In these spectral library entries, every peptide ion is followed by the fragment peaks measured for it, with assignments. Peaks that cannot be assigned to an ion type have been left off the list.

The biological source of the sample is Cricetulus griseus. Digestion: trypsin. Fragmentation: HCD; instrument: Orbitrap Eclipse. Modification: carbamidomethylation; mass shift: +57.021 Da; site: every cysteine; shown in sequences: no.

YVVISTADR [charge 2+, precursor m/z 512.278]
{136.0759, 0.409} imm(Y);
{171.1495, 0.015} VV-CO internal;
{175.1193, 0.113} y1;
{185.1652, 0.111} VI-CO internal;
{199.1446, 0.017} VV internal;
{213.1602, 0.048} VI internal;
{235.1446, 0.849} a2;
{263.1396, 0.598} b2;
{273.1200, 0.012} y2-NH3;
{344.1574, 0.013} y3-NH3;
{361.1841, 0.026} y3;
{362.2084, 0.158} b3;
{462.2319, 0.084} y4;
{531.2534, 0.012} y5-H2O;
{532.2383, 0.015} y5-NH3;
{549.2640, 0.570} y5;
{644.3372, 0.014} y6-H2O;
{662.3478, 0.564} y6;
{743.4057, 0.021} y7-H2O;
{744.3953, 0.011} y7-NH3;
{761.4160, 1.000} y7;
{860.4847, 0.063} y8
Match probability: 0.99

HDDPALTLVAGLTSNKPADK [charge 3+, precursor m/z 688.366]
{242.1501, 0.330} AGL internal;
{316.1507, 0.666} y3-NH3;
{366.6701, 0.580} b7-H2O^2;
{368.1207, 0.272} b3;
{375.6750, 0.290} b7^2;
{423.2117, 0.745} b8-H2O^2;
{430.2302, 0.515} y4;
{432.2173, 0.299} b8^2;
{481.7512, 0.443} b9^2;
{649.2950, 0.353} b6;
{732.3333, 1.000} b7-H2O;
{750.3420, 0.553} b7;
{759.3999, 0.345} y7;
{845.4160, 0.231} b8-H2O;
{860.4479, 0.669} y8;
{863.4267, 0.839} b8;
{963.5053, 0.240} y19^2;
{1030.5527, 0.930} y10;
{1090.5535, 0.311} b11;
{1101.5907, 0.865} y11;
{1200.6587, 0.264} y12
Match probability: 0.99